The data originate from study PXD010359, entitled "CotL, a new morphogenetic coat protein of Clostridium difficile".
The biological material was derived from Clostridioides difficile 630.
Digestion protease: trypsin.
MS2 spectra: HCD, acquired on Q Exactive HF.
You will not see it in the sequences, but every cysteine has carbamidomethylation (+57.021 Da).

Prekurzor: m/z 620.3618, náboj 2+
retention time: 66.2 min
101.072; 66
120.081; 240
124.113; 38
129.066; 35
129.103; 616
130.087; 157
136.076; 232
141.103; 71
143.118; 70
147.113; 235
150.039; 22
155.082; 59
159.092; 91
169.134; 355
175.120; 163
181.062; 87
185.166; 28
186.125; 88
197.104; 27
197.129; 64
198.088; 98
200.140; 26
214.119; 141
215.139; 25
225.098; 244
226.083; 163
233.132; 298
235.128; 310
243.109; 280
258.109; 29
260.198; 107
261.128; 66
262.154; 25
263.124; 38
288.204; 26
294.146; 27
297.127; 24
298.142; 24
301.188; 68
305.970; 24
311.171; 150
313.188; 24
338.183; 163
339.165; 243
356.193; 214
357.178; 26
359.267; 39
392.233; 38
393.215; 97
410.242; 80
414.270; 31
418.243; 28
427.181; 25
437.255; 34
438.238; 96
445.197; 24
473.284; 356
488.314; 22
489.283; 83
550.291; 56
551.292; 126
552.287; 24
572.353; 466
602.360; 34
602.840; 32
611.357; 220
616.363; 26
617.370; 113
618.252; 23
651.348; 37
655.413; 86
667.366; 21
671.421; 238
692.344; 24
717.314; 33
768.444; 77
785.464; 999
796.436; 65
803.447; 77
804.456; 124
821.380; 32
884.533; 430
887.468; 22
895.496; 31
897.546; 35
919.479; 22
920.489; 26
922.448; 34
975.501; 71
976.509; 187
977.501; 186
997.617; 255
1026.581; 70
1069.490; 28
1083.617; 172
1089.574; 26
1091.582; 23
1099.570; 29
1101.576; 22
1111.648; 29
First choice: QNLVNVVGQLR, 99%
Modifications: none | Chemical formula: C53H94N18O16 | Error: -0.4 ppm | Matched intensity: 46% | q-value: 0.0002 | Source protein: Single-stranded DNA-binding protein (ssb, Q17ZY1) | Residues: 66-76 | Taxon: Clostridioides difficile | Precursor neutral mass: 1238.709 Da | Stretches of unproven order: Q1-N2, G8-Q9
Peak assignments: 785.464 y7, 572.353 y5, 884.533 y8, 473.284 y4, 243.109 b2, 997.617 y9, 225.098 b2-H2O, 339.165 b3-NH3, 671.421 y6, 611.357 precursor-H2O++, 356.193 b3, 338.183 b3-H2O, 226.083 b2-NH3, 175.120 y1, 214.119 int VN, 551.292 b5-H2O, 438.238 b4-NH3, 186.125 int VN-CO, 768.444 y7-NH3, 101.072 a1, 651.348 b6-NH3, 437.255 b4-H2O, 288.204 y2, 313.188 int VNV